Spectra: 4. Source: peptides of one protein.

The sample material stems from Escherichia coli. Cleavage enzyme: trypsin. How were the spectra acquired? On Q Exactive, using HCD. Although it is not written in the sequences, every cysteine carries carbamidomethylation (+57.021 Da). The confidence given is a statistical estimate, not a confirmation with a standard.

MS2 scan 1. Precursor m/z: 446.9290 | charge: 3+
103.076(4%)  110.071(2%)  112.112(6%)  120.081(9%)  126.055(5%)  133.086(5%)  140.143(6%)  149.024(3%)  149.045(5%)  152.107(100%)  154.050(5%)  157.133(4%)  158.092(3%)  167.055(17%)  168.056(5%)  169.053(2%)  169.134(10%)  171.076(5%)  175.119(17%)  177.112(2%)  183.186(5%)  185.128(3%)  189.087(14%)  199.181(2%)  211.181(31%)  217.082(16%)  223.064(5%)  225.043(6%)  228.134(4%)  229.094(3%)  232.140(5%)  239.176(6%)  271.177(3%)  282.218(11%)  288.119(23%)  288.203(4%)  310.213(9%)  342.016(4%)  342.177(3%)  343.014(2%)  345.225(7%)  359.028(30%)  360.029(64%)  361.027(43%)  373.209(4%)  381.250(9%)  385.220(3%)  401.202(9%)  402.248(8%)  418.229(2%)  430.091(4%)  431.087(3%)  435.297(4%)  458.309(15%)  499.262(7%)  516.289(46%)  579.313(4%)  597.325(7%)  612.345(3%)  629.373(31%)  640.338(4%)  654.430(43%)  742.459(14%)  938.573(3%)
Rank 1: SEALK[+68.0262]ILNNIR - near certain, 99%
Assigned peaks: y(1)-NH3 = 158.092, y(1) = 175.119, a(2) = 189.087, b(2) = 217.082, y(2)-NH3 = 271.177, b(3) = 288.119, y(2) = 288.203, int LNN = 342.177, a(4) = 373.209, int ALK[+68.0262] = 381.250, y(3)-NH3 = 385.220, b(4) = 401.202, y(3) = 402.248, y(4)-NH3 = 499.262, y(4) = 516.289, b(5)-H2O = 579.313, b(5) = 597.325, y(5)-NH3 = 612.345, y(5) = 629.373, y(6) = 742.459, y(7) = 938.573

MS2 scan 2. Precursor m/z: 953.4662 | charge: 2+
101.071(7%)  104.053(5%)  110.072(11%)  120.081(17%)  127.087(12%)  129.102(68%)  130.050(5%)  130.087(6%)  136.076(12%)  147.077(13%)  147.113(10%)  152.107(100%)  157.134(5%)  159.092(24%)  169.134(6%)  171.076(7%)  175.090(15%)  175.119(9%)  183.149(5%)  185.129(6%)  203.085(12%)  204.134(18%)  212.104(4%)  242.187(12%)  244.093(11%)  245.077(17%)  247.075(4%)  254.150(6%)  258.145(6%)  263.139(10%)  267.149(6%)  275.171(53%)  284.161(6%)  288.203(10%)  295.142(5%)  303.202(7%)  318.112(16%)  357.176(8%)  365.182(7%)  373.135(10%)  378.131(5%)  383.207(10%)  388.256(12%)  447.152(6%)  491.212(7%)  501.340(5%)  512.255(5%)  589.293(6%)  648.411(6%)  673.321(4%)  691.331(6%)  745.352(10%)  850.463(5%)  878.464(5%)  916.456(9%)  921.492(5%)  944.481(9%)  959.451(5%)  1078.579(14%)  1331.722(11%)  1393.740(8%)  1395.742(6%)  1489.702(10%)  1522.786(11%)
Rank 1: AMDEQGK[+68.0262]SLDDFLIKQ - near certain, 99%
Assigned peaks: imm. Q = 101.071, imm. M = 104.053, imm. F = 120.081, y(1)-NH3 = 130.050, y(1) = 147.077, a(2) = 175.090, b(2) = 203.085, y(2)-NH3 = 258.145, y(2) = 275.171, b(3) = 318.112, int DEQ = 373.135, int DDF = 378.131, y(3) = 388.256, b(4) = 447.152, int LDDF = 491.212, y(4) = 501.340, y(5) = 648.411, y(7) = 878.464, y(9) = 1078.579, y(11) = 1331.722

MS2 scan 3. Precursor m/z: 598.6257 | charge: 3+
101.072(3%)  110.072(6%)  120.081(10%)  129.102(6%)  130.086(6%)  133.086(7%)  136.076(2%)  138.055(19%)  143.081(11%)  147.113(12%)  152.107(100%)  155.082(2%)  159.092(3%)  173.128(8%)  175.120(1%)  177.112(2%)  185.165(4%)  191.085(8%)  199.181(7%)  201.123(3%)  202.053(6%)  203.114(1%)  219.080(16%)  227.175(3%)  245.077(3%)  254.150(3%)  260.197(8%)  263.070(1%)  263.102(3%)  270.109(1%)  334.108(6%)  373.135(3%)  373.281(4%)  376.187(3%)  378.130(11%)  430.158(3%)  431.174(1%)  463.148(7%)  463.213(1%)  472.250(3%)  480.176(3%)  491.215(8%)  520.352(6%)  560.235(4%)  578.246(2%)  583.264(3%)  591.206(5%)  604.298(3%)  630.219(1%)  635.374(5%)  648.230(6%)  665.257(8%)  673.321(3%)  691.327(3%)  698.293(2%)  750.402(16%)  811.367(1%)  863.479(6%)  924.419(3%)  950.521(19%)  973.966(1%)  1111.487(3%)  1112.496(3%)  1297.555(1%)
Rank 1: AM[+15.9949]DEQGK[+68.0262]SLDDFLIK - near certain, 99%
Assigned peaks: imm. Q = 101.072, imm. F = 120.081, y(1)-H2O = 129.102, y(1)-NH3 = 130.086, y(1) = 147.113, b(2)-CH4SO = 155.082, a(2) = 191.085, b(2) = 219.080, y(2) = 260.197, b(3)-CH4SO = 270.109, b(3) = 334.108, int DEQ = 373.135, y(3) = 373.281, int DFL = 376.187, int DDF = 378.130, int DEQG = 430.158, int SLDD = 431.174, b(4) = 463.148, int LDDF = 491.215, y(4) = 520.352, b(5) = 591.206, b(6)-H2O = 630.219, y(5) = 635.374, b(6) = 648.230, y(6) = 750.402, y(7) = 863.479, y(8) = 950.521

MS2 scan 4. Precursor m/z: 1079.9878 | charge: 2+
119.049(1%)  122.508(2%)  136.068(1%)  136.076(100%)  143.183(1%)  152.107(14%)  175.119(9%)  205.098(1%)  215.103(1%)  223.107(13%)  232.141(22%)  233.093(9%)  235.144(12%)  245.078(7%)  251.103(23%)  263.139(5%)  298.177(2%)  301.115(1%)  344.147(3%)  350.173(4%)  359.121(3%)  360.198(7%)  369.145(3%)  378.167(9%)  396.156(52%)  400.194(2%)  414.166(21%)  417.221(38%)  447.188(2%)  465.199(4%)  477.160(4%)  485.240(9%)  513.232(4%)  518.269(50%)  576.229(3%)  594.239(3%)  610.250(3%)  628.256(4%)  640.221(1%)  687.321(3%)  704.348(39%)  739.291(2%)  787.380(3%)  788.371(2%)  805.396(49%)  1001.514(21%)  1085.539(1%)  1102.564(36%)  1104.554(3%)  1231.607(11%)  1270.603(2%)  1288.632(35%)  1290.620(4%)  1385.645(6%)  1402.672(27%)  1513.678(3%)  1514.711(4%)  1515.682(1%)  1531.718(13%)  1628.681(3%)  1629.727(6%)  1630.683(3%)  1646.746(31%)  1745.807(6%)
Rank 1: YSYVDENGETK[+68.0262]TWTGQGR - near certain, 99%
Assigned peaks: imm. Y = 136.076, y(1) = 175.119, int VD = 215.103, a(2) = 223.107, y(2) = 232.141, b(2)-H2O = 233.093, int YV-CO = 235.144, int DE = 245.078, b(2) = 251.103, int YV = 263.139, int TK[+68.0262] = 298.177, int ENG = 301.115, int VDE = 344.147, int SYV = 350.173, int DEN = 359.121, y(3) = 360.198, int YVD = 378.167, b(3)-H2O = 396.156, y(4)-NH3 = 400.194, b(3) = 414.166, y(4) = 417.221, int SYVD = 465.199, a(4) = 485.240, b(4) = 513.232, y(5) = 518.269, b(5)-H2O = 610.250, b(5) = 628.256, y(6)-NH3 = 687.321, y(6) = 704.348, b(6)-H2O = 739.291, y(7)-H2O = 787.380, y(7)-NH3 = 788.371, y(7) = 805.396, y(8) = 1001.514, y(9)-NH3 = 1085.539, y(9) = 1102.564, y(10) = 1231.607, y(11) = 1288.632, y(12)-NH3 = 1385.645, y(12) = 1402.672, y(13) = 1531.718, y(14)-NH3 = 1629.727, y(14) = 1646.746, y(15) = 1745.807

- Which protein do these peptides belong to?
  DNA-binding protein H-NS (hns, P0ACG0).

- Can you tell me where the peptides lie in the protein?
  SEALKILNNIR (2-12), YSYVDENGETKTWTGQGR (97-114), AMDEQGKSLDDFLIK (122-136), AMDEQGKSLDDFLIKQ (122-137).

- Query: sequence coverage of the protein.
  That is 45 of 137 residues, so 33%.